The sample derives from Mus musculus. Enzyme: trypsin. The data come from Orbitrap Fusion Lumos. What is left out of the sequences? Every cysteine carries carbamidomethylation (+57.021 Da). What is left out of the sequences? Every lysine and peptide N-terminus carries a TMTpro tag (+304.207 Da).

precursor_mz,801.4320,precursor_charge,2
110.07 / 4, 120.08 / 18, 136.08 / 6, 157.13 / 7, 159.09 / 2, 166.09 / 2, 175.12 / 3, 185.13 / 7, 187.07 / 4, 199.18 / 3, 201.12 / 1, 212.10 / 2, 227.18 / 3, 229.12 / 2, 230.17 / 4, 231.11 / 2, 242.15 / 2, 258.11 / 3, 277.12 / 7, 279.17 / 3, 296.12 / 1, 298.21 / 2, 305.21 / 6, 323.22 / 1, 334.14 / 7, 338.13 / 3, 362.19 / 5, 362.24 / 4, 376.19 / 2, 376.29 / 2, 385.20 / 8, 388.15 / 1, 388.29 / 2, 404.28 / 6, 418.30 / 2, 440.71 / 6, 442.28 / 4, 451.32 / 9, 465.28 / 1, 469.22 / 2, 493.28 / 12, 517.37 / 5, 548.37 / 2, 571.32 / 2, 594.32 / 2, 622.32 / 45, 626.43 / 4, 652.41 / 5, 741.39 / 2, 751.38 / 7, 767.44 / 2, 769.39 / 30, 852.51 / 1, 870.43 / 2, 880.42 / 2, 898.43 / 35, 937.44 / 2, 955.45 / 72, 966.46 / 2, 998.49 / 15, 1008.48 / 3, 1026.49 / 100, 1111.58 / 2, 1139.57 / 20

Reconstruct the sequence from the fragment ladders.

The 2+ precursor at m/z 801.4320 corresponds to a neutral mass of 1600.849 Da.

b ions, from the N-terminus, starting at a proton (1.007):
b1 362.24: +361.23 = G with the terminal +304.21
b2 493.28: +131.04 = M
b3 622.32: +129.04 = E
b4 769.39: +147.07 = F
b5 898.43: +129.04 = E
b6 955.45: +57.02 = G
b7 1026.49: +71.04 = A
b8 1139.57: +113.08 = L/I
How far from the last b ion to MH+ minus water? 444.28 = a stretch of undetermined residues

Result: GMEFEGAL<gap 444.28>, incomplete where a mass is shown. Each L may be isoleucine.

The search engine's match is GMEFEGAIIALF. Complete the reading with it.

- IALF: calculated 444.274, observed 444.28
The peptide's calculated mass is 1600.850 Da.

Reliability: firm
Peak identities:
ion	m/z
imm F	120.08
int(AI-CO)	157.13
y(1)	166.09
int(AI)	185.13
int(EG)	187.07
int(II-CO)	199.18
int(II)	227.18
int(GAI)	242.15
int(EGA)	258.11
int(EF)	277.12
y(2)	279.17
int(AII)	298.21
intact tag	305.21
int(FEG)	334.14
b(1)	362.24
a(2)	465.28
b(2)	493.28
a(3)	594.32
b(3)	622.32
a(4)	741.39
b(4)-H2O	751.38
b(4)	769.39
a(5)	870.43
b(5)-H2O	880.42
b(5)	898.43
b(6)-H2O	937.44
b(6)	955.45
a(7)	998.49
b(7)-H2O	1008.48
b(7)	1026.49
a(8)	1111.58
b(8)	1139.57